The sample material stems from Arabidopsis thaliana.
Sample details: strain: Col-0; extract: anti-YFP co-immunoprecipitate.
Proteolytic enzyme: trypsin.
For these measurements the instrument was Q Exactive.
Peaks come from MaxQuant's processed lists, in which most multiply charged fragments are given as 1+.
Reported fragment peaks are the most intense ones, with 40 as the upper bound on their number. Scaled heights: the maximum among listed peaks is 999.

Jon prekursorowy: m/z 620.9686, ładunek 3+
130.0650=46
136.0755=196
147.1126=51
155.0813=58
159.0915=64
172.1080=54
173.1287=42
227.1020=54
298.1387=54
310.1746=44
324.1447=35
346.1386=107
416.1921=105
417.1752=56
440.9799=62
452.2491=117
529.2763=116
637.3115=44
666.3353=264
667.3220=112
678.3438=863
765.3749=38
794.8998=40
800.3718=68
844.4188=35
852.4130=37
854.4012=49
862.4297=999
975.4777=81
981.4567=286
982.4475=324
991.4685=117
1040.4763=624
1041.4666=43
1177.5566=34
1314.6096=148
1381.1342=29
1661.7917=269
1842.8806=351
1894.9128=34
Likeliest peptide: QAYAIHWEPSPEAAYK
Conf.: 99%
Modifications: none
Elemental formula: C87H121N21O25
Theoretical neutral mass: 1859.8842 Da
Observed mass: 1859.884 Da
Explained peaks:
ion	m/z
Imm-Y	136.0755
y_1	147.1126
Imm-W	159.0915
a_2	172.1080
int(EP)	227.1020
int(PEA)	298.1387
y_2	310.1746
int(HW)	324.1447
b_3-NH3	346.1386
b_4-H2O	416.1921
b_4-NH3	417.1752
y_4	452.2491
b_5-H2O	529.2763
b_6-H2O	666.3353
b_6-NH3	667.3220
y_6	678.3438
y_7	765.3749
y_8-H2O	844.4188
b_7-H2O	852.4130
y_8	862.4297
b_8-H2O	981.4567
b_8-NH3	982.4475
y_9	991.4685
y_10	1177.5566
y_11	1314.6096
y_14	1661.7917